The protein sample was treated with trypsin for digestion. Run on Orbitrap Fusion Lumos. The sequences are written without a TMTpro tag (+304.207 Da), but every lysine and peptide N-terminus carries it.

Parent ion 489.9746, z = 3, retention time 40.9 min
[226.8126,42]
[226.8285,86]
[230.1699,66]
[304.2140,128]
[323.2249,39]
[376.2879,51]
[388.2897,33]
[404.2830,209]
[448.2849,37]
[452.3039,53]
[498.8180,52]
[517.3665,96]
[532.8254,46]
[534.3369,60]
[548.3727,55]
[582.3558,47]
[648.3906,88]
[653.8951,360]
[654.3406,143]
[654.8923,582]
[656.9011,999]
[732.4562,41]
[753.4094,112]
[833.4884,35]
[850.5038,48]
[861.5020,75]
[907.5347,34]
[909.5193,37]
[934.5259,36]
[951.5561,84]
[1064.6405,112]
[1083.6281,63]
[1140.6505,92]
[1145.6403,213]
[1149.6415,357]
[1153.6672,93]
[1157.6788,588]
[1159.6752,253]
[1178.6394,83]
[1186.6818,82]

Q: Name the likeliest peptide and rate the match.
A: VITGGEKR - 98%

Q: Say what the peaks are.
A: 304.2140 y2^2+, 376.2879 a1, 404.2830 b1, 517.3665 b2, 532.8254 y7^2+, 732.4562 b5, 833.4884 y5-NH3, 850.5038 y5, 861.5020 b6, 934.5259 y6-NH3, 951.5561 y6, 1064.6405 y7

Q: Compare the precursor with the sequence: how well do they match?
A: The expected m/z is 489.9761, making the error -3.2 ppm.

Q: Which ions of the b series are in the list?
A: b1, b2, b5 and b6.